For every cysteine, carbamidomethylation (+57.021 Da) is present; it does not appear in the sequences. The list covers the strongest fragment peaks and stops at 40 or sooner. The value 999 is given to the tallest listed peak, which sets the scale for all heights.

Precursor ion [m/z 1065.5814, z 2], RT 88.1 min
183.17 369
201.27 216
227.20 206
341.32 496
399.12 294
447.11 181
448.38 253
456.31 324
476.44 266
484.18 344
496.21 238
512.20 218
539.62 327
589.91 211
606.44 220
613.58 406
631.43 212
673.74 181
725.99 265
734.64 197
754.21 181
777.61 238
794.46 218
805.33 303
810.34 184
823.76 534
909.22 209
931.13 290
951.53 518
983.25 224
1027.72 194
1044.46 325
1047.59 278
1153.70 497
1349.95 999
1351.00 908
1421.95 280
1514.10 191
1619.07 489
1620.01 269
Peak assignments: y15 (1349.95), y15 M+1 (1351.00), y9 (823.76), y11 (951.53), y13 (1153.70), y18 (1619.07), y7 (613.58), b4 (399.12), y18 M+1 (1620.01), y11(2+) (476.44), b5 (512.20), b2-H2O (227.20), y18(2+) (810.34)
Best hit: (+42.01)-TTGPIPTAPVTTGAPLGAAAAPR, good
Modifications: acetylation on the N-terminus | Error: +0.1 ppm | Share of listed intensity explained: 45% | Bonds covered: 7 of 22 | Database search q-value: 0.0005 | Organism: Deinococcus radiodurans | Precursor neutral mass: 2129.148 Da | Residues whose order the peaks leave open: T1-P4, P6-A8, P9-V10, G13-A14, P15-L16, G17-R23

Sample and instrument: Proteins were subjected to digestion with trypsin. Fragmentation by HCD. Fragment m/z values are accurate only to about 0.5.